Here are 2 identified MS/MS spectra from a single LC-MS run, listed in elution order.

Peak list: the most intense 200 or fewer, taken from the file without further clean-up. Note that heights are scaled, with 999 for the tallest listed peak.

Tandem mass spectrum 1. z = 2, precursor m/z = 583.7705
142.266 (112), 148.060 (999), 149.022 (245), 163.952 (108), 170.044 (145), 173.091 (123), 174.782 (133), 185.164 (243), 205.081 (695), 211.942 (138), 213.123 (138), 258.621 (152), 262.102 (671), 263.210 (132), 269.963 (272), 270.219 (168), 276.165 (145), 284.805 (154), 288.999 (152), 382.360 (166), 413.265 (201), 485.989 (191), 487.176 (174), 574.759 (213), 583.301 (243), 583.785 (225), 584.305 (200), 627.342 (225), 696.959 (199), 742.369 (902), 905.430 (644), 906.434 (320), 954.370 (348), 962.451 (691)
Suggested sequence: IVREEN(+0.98)YGGQ(+0.98), secure, 99%
Ions assigned: 148.060 y1; 205.081 y2; 262.102 y3; 954.370 y8; 627.342 b5; 742.369 b6; 905.430 b7; 962.451 b8; 185.164 a2; 574.759 precursor-H2O^2+; 906.434 b7 isotope

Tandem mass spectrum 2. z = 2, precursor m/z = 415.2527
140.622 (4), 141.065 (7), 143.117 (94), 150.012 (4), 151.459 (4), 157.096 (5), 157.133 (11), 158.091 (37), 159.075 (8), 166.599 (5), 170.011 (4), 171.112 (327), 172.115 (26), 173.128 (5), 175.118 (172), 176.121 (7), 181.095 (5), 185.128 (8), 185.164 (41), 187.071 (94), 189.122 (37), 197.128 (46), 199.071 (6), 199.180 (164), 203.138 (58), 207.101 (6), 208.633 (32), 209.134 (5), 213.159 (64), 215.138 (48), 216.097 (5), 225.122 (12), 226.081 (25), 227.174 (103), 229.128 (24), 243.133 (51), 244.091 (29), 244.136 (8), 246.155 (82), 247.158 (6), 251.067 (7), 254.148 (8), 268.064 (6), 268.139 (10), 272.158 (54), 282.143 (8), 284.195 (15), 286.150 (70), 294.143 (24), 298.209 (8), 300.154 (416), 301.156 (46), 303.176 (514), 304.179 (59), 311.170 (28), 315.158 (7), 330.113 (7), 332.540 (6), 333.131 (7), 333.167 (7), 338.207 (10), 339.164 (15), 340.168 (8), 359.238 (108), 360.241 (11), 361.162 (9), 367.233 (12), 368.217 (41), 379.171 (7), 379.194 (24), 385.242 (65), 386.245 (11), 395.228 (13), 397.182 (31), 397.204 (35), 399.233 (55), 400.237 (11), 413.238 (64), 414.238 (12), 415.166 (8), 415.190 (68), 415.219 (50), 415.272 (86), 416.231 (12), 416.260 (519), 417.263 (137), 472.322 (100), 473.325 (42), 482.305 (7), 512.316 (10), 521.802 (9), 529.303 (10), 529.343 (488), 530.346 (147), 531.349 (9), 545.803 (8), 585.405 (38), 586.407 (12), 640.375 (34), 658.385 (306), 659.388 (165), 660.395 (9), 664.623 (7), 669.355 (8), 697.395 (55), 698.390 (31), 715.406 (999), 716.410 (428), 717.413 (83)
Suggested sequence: LGELLGAR via the M+1 peak, secure, 99%
Ions assigned: 175.118 y1; 246.155 y2; 303.176 y3; 208.633 y4^2+; 529.343 y5; 658.385 y6; 715.406 y7; 171.112 b2; 300.154 b3; 413.238 b4; 158.091 y1-NH3; 229.128 y2-NH3; 286.150 y3-NH3; 399.233 y4-NH3; 512.316 y5-NH3; 640.375 y6-H2O; 697.395 y7-H2O; 282.143 b3-H2O; 395.228 b4-H2O; 143.117 a2; 272.158 a3; 385.242 a4; 159.075 internal GE-CO; 187.071 internal GE; 199.180 internal LL-CO; 215.138 internal EL-CO; 225.122 internal EL-H2O; 227.174 internal LL; 243.133 internal EL; 284.195 internal LLG; 172.115 b2 isotope; 176.121 y1 isotope; 209.134 y4^2+ isotope; 244.136 internal EL isotope; 247.158 y2 isotope; 301.156 b3 isotope; 304.179 y3 isotope; 386.245 a4 isotope; 400.237 y4-NH3 isotope; 414.238 b4 isotope; 530.346 y5 isotope; 531.349 y5 2nd isotope; 659.388 y6 isotope; 660.395 y6 2nd isotope; 716.410 y7 isotope; 717.413 y7 2nd isotope

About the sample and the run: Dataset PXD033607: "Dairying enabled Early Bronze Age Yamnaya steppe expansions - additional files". Ancient human dental calculus from archaeological individuals of the Eurasian steppe was analysed by shotgun proteomics to detect dietary proteins, especially milk proteins, as evidence of dairying. This deposit adds raw data for several individuals plus the extraction blanks processed alongside them. Recorded for this sample: organism: Homo sapiens; material: dental calculus. Digested with trypsin. Fragmentation by HCD; spectra measured on Q Exactive HF.